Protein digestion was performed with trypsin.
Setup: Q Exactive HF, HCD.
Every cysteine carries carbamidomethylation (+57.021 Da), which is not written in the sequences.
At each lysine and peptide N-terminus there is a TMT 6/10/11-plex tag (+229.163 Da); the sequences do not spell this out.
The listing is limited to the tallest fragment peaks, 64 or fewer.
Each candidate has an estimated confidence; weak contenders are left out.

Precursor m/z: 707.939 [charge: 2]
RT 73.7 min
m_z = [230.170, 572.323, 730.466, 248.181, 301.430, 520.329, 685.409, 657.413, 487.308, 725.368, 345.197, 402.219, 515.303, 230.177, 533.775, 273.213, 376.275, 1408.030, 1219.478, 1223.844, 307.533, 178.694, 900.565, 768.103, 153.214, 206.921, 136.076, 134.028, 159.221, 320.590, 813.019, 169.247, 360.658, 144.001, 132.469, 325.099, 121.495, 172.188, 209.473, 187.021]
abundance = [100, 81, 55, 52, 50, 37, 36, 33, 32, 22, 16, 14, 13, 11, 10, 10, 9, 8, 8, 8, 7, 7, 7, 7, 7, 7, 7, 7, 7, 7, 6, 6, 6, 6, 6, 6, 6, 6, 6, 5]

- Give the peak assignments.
  - y1+ +K, 376.275
- y3+ +GS, 520.329
- y5+ +PI, 730.466
- y7+ +GL, 900.565
- b1+ +D, 345.197
- b2+ +G, 402.219
- b3+ +L, 515.303
- b4+ +G, 572.323
- b5+ +L, 685.409
- a3+, 487.308
- a5+, 657.413
- cleaved tag, 230.170

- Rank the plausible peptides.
    DGLGLPIGSK 0.99

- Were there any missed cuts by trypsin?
  No site was missed.

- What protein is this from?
  Transcriptional-regulating factor 1 (Trerf1, Q8BXJ2), residues 63 to 72.